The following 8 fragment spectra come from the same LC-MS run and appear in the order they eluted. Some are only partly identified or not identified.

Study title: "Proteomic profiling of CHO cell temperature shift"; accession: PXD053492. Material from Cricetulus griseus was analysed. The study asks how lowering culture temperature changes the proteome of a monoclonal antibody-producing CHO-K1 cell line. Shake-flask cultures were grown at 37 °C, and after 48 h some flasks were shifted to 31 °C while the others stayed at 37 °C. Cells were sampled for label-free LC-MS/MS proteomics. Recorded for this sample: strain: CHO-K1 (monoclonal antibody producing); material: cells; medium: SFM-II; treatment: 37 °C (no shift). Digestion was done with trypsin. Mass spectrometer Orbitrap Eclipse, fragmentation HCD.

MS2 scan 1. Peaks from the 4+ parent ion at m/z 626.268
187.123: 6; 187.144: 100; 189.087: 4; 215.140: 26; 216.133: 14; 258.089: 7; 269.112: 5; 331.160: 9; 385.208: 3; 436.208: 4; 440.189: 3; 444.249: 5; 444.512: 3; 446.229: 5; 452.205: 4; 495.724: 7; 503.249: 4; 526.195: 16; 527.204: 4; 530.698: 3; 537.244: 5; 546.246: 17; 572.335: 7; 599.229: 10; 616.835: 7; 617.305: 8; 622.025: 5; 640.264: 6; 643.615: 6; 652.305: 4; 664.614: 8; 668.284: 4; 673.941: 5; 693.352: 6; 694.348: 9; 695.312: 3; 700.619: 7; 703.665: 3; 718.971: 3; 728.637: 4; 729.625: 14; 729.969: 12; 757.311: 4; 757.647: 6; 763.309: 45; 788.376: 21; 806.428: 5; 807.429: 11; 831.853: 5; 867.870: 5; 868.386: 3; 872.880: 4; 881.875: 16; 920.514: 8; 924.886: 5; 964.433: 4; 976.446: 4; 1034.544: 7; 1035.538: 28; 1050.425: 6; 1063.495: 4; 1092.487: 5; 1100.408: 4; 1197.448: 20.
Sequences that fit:
1. TLTSGGHAEHEGKPYC[+57.0215]NHPC[+57.0215]YS 90%
Molecular formula: C105H152N32O36S2
Marked peaks:
269.112 y2
526.195 y4
1100.408 y8
1197.448 y9
599.229 y9++
924.886 y15++
1050.425 y18++
700.619 y18+++
729.625 y19+++
763.309 y20+++
215.140 b2
331.160 b10+++
385.208 b4-H2O
187.144 a2
622.025 p-NH3++++
189.087 internal TS
258.089 internal PC[+57.0215]

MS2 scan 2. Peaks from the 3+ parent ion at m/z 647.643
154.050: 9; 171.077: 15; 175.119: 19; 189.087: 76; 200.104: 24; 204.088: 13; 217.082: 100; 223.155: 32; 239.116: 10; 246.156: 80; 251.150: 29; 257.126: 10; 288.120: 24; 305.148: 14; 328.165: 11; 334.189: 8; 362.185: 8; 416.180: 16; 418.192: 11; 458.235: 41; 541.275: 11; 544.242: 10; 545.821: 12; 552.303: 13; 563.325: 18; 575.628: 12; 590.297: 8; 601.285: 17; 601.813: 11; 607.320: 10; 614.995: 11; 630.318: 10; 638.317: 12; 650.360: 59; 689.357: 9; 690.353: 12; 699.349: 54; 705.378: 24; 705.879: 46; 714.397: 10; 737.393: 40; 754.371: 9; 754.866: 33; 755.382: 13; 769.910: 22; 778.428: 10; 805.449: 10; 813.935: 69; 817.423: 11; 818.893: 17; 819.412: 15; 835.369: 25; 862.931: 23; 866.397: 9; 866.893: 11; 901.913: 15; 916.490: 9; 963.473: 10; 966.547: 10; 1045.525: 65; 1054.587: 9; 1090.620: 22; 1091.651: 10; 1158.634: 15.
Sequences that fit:
1. SEAQQPVHTKPLS[+79.9663]PDAR 98%
Molecular formula: C79H130N25O30P
Protein's organism: Cricetulus griseus
Marked peaks:
175.119 y1
246.156 y2
458.235 y4
835.369 y7
418.192 y7++
963.473 y8
601.285 y10++
699.349 y12++
862.931 y15++
217.082 b2
288.120 b3
416.180 b4
544.242 b5
737.393 y7-H3PO4
966.547 y9-H3PO4
552.303 y10-H3PO4++
650.360 y12-H3PO4++
690.353 y12-H2O++
714.397 y13-H3PO4++
754.371 y13-H2O++
754.866 y13-NH3++
778.428 y14-H3PO4++
818.893 y14-NH3++
813.935 y15-H3PO4++
189.087 a2
614.995 p-H3PO4+++
200.104 internal AQ
239.116 internal HT
257.126 internal QQ
334.189 internal PVH

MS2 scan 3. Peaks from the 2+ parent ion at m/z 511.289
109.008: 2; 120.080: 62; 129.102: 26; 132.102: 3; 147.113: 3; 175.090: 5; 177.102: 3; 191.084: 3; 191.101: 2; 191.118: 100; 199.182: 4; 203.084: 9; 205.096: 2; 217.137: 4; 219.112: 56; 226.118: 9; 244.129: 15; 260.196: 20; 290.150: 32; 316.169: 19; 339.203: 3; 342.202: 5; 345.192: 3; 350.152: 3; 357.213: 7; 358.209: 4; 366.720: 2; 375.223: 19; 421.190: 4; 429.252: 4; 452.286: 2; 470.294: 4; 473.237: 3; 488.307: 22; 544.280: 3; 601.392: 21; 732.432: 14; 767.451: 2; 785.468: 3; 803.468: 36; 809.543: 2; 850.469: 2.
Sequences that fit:
1. AFAMIIDKL 99%
Molecular formula: C48H80N10O12S
Marked peaks:
132.102 y1
260.196 y2
375.223 y3
488.307 y4
601.392 y5
732.432 y6
366.720 y6++
803.468 y7
219.112 b2
290.150 b3
421.190 b4
357.213 y3-H2O
470.294 y4-H2O
358.209 y6-NH3++
191.118 a2
175.090 internal AM-CO
203.084 internal AM
244.129 internal DK
316.169 internal AMI
342.202 internal IID
350.152 internal FAM
429.252 internal AMII
120.080 imm. F

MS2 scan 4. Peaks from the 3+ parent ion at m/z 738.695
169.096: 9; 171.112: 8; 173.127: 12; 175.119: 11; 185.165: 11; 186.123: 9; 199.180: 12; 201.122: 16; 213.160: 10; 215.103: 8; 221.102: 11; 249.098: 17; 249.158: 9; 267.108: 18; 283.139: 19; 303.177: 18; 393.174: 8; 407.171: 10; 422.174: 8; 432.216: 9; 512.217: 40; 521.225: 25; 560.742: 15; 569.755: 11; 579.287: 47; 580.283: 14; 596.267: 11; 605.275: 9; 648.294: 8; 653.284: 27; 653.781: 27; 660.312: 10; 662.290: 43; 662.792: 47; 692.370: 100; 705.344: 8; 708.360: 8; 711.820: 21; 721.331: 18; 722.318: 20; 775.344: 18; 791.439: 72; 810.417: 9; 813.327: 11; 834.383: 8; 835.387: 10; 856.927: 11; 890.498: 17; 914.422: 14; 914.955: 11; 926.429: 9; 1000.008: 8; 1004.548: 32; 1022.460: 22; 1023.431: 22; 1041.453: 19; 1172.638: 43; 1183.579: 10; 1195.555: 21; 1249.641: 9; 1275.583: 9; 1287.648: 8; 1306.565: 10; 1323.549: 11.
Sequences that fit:
1. EHDFFHLDPANVVLFEQR isolated at M+1 99%
Molecular formula: C102H145N27O29
Marked peaks:
175.119 y1
303.177 y2
432.216 y3
579.287 y4
692.370 y5
791.439 y6
890.498 y7
1004.548 y8
1172.638 y10
1287.648 y11
267.108 b2
813.327 b6
407.171 b6++
926.429 b7
1041.453 b8
521.225 b8++
569.755 b9++
605.275 b10++
1323.549 b11
662.290 b11++
711.820 b12++
249.098 b2-H2O
1023.431 b8-H2O
512.217 b8-H2O++
560.742 b9-H2O++
596.267 b10-H2O++
1306.565 b11-NH3
653.284 b11-H2O++
653.781 b11-NH3++
169.096 internal PA
185.165 internal VL-CO
213.160 internal VL
283.139 internal PAN
662.792 b11++ iso1

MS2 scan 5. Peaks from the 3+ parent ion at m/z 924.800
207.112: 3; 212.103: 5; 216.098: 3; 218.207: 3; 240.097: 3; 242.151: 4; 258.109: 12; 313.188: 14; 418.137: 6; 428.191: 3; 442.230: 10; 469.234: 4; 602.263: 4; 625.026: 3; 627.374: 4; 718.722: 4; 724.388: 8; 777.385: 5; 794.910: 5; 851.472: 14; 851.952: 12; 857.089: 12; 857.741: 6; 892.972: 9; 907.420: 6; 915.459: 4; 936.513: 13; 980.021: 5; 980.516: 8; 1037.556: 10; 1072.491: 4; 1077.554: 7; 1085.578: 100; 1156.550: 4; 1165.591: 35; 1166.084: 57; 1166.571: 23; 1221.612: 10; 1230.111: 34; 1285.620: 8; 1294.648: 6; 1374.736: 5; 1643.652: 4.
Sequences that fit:
1. ALQEC[+57.0215]PNSGILWSEAVFLEARPQR isolated at M+1 90%
Molecular formula: C122H191N35O37S
Marked peaks:
627.374 y5
794.910 y13++
851.472 y14++
936.513 y16++
980.021 y17++
1085.578 y19++
1165.591 y20++
1230.111 y21++
313.188 b3
442.230 b4
602.263 b5
1221.612 y21-NH3++
1285.620 y22-NH3++
1166.571 b11-NH3
212.103 internal PN
240.097 internal QE-H2O
242.151 internal LQ
258.109 internal QE
980.516 y17++ iso1
1166.084 y20++ iso1

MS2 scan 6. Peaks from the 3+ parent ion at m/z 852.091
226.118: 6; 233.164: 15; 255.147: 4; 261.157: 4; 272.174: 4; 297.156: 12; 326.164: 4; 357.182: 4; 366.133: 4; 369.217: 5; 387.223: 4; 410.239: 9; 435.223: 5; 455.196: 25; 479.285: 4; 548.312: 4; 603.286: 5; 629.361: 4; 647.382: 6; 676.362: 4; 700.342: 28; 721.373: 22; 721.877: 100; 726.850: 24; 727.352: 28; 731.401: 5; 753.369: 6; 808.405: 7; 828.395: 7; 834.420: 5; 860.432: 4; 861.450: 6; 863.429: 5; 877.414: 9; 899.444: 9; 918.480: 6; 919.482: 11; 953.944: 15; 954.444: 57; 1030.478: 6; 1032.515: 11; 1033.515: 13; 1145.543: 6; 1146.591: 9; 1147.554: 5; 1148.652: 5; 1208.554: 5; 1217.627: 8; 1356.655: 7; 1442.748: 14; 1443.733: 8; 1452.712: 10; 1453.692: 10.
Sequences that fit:
1. FISSLVPPMEPPLDMAQPAEMPR isolated at M+1 99%
Molecular formula: C114H181N27O33S3
Marked peaks:
272.174 y2
603.286 y5
700.342 y6
828.395 y7
899.444 y8
1030.478 y9
1452.712 y13
726.850 y13++
953.944 y17++
261.157 b2
435.223 b4
548.312 b5
647.382 b6
255.147 y2-NH3
629.361 b6-H2O
233.164 a2
297.156 internal AQP
387.223 internal SSLV
455.196 internal PPME
727.352 y13++ iso1
954.444 y17++ iso1

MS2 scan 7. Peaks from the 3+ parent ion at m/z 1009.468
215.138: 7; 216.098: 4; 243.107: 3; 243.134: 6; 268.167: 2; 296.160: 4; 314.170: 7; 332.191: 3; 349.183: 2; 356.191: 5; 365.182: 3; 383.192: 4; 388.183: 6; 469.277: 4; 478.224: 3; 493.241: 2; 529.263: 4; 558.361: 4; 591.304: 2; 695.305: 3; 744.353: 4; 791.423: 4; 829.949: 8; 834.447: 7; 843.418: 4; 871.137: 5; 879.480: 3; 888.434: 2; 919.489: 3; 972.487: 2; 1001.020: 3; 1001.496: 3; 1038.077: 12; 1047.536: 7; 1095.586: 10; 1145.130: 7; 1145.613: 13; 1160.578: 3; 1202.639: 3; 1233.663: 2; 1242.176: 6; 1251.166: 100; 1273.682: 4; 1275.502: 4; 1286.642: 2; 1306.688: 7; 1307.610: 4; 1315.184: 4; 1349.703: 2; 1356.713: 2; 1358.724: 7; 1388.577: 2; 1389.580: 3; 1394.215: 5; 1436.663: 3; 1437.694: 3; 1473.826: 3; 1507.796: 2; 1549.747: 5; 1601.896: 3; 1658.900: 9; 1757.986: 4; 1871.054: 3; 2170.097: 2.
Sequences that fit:
1. NMHLQDEDYEIMQFAIQQSLLESSR isolated at M+1 65%
2. NMHLQDEDYEIMQ[+0.9840]FAIQQSLLESSR 20%
Marked peaks (best match):
349.183 y3
478.224 y4
591.304 y5
296.160 y5++
791.423 y7
919.489 y8
1047.536 y9
1275.502 b10
1388.577 b11
1389.580 b11 iso1

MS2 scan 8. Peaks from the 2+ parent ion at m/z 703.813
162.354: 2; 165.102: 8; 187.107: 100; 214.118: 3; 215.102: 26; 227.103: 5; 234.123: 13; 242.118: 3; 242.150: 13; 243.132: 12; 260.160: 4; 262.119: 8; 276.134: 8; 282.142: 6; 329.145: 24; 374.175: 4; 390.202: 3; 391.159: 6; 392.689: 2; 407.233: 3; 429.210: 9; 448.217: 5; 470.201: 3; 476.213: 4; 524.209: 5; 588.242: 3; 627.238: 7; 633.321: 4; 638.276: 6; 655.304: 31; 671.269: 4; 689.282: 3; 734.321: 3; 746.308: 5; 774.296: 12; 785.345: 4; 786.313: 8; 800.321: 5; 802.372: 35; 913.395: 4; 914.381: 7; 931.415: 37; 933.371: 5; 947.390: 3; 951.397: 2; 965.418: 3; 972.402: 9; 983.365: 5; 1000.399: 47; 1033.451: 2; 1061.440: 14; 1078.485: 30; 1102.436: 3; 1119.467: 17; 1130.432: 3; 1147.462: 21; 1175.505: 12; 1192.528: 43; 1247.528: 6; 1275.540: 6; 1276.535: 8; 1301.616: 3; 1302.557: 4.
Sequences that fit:
1. DVNFEFPEFQL + a sodium ion in place of a proton (+21.982 Da) (site open) 90%
Protein's organism: Cricetulus griseus
Marked peaks:
260.160 y2
407.233 y3
633.321 y5
931.415 y7
1078.485 y8
1192.528 y9
215.102 b2
329.145 b3
476.213 b4
627.238 b5
1000.399 b8
1147.462 b9
242.150 y2-H2O
243.132 y2-NH3
390.202 y3-NH3
913.395 y7-H2O
914.381 y7-NH3
1175.505 y9-NH3
983.365 b8-NH3
1130.432 b9-NH3
187.107 a2
448.217 a4
972.402 a8
1119.467 a9
214.118 internal VN
227.103 internal PE
234.123 internal NF-CO
262.119 internal NF
276.134 internal FQ